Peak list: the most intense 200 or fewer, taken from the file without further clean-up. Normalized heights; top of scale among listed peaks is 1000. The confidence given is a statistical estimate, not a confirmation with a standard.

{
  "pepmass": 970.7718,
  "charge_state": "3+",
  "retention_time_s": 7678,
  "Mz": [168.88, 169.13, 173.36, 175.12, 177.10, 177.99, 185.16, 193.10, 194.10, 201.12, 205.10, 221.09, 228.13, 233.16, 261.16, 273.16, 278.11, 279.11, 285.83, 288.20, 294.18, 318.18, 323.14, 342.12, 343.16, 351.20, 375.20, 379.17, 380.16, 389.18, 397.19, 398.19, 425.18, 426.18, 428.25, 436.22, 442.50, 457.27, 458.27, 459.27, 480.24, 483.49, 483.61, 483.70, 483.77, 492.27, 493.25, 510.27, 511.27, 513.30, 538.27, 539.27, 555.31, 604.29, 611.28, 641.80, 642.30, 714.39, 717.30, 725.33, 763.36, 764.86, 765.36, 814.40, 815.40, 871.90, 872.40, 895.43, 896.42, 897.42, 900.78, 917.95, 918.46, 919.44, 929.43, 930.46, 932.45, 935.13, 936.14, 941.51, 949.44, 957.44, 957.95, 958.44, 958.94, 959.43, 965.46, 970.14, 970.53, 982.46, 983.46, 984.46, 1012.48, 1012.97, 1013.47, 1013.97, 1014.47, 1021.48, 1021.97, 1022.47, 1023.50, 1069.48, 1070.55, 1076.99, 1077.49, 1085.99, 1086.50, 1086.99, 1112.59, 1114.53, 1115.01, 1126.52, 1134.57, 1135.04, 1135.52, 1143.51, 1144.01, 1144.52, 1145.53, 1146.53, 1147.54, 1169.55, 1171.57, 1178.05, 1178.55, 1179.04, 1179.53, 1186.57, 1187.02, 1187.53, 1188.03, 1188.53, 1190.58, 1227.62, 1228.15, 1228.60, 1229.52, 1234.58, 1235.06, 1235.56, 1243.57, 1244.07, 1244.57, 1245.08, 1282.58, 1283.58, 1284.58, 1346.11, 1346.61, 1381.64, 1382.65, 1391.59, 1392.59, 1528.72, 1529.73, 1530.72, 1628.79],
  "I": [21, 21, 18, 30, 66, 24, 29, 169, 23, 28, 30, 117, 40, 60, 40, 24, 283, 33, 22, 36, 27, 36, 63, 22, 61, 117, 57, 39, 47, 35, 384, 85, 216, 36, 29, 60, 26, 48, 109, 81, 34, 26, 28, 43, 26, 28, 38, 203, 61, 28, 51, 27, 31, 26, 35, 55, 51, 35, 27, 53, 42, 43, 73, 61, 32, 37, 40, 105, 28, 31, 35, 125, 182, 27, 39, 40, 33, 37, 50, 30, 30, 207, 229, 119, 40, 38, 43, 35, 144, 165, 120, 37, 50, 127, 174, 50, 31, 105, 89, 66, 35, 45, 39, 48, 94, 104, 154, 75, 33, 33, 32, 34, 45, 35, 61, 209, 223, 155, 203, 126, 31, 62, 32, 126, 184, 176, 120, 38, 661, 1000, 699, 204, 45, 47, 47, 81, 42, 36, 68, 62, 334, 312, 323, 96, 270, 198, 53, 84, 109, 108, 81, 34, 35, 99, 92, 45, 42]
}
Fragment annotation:
mz,ion
177.10,internal GF-CO
193.10,a2+
194.10,a2+ isotope
201.12,internal IS
205.10,internal GF
221.09,b2+
228.13,internal LN
233.16,internal FI-CO
261.16,internal FI
278.11,b3+
279.11,b3+ isotope
294.18,y2+
318.18,internal GFI
351.20,y3+
397.19,a4+
398.19,a4+ isotope
425.18,b4+
426.18,b4+ isotope
480.24,y4+
510.27,a5+
511.27,a5+ isotope
538.27,b5+
539.27,b5+ isotope
611.28,y5+
641.80,y11++
642.30,y11++ isotope
725.33,y6+
764.86,y13++
765.36,y13++ isotope
814.40,y14++
871.90,y15++
872.40,y15++ isotope
895.43,y8+
957.44,y17++
957.95,y17++ isotope
958.44,y17++ 2nd isotope
958.94,y17++ 3rd isotope
982.46,y9+
983.46,y9+ isotope
984.46,y9+ 2nd isotope
1012.48,y18-H2O++
1012.97,y18-NH3++
1013.47,y18-NH3++ isotope
1013.97,y18-NH3++ 2nd isotope
1014.47,y18-NH3++ 3rd isotope
1021.48,y18++
1021.97,y18++ isotope
1022.47,y18++ 2nd isotope
1076.99,y19-H2O++
1077.49,y19-NH3++
1085.99,y19++
1086.50,y19++ isotope
1086.99,y19++ 2nd isotope
1143.51,y20++
1144.01,y20++ isotope
1144.52,y20++ 2nd isotope
1145.53,y10+
1146.53,y10+ isotope
1147.54,y10+ 2nd isotope
1187.02,y21++
1187.53,y21++ isotope
1188.03,y21++ 2nd isotope
1188.53,y21++ 3rd isotope
1235.06,y22-NH3++
1235.56,y22-NH3++ isotope
1243.57,y22++
1244.07,y22++ isotope
1244.57,y22++ 2nd isotope
1245.08,y22++ 3rd isotope
1282.58,y11+
1283.58,y11+ isotope
1284.58,y11+ 2nd isotope
1381.64,y12+
1382.65,y12+ isotope
1528.72,y13+
1529.73,y13+ isotope
Sequences that fit: {"GYGFISDEQGNDVFVHYSGLNMEGFK": "99%"}
Mods: none | Calculated monoisotopic mass: 2909.2967 Da | Precursor mass error: -1.1 ppm | Share of listed intensity explained: 72% | From protein: Cold-shock protein (ABID13_000649, A0A3E2VJ18) | Species: Enterocloster citroniae | Stretches of unproven order: G1-Y2, G10-N11, G19-L20, F25-K26

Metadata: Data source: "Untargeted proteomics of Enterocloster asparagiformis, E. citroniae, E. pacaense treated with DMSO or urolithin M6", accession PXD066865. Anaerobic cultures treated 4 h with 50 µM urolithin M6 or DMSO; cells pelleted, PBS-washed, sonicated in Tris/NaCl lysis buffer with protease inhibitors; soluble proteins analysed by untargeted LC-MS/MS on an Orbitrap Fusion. Experimental condition: material: cell lysate; treatment: vehicle (DMSO); time: 4 h. Digest: trypsin. Recorded on Orbitrap Fusion.